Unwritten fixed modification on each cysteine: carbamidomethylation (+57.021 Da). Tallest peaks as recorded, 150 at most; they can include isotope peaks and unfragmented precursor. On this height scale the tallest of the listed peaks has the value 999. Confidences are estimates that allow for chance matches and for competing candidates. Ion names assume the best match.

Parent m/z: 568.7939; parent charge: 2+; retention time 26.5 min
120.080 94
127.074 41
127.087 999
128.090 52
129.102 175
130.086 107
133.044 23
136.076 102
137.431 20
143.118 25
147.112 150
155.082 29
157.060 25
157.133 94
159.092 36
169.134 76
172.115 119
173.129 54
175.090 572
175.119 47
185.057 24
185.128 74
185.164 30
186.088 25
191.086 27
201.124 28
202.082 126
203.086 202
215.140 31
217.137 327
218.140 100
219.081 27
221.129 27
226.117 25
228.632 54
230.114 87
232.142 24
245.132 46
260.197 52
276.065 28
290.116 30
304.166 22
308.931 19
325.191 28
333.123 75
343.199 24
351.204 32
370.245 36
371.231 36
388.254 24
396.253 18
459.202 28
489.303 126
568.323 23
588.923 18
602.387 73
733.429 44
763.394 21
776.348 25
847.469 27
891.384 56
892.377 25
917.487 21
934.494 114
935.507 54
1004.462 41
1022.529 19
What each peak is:
147.11: y1
260.20: y2
388.25: y3
489.30: y4
602.39: y5
733.43: y6
847.47: y7
934.49: y8
203.09: b2
290.12: b3
129.10: y1-H2O
130.09: y1-NH3
370.25: y3-H2O
371.23: y3-NH3
175.09: a2
333.12: int. MSN
343.20: int. ITQ
Top hit: AMSNMITQIK, 99%
Mass error: +0.3 ppm
Bond coverage: 8 of 9
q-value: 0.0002
Protein: glycerophosphocholine cholinephosphodiesterase (ENPP6, A0A8V0XU85)
Position in protein: 212-221
Taxon: Gallus gallus
Measured neutral mass: 1135.573 Da
Order not shown by the fragments: A1-M2

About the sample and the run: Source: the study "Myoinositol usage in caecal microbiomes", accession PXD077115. Sample source (organism): Gallus gallus. Conditions of this sample: material: enrichment culture cell pellet from caecal digesta; treatment: 13C-labelled myo-inositol, 1 mM; dose: 1 mM; time: 8 hour incubation; medium: anaerobic minimal medium, 39 °C. Enzymatic digestion was performed using trypsin. Setup: Q Exactive HF, HCD.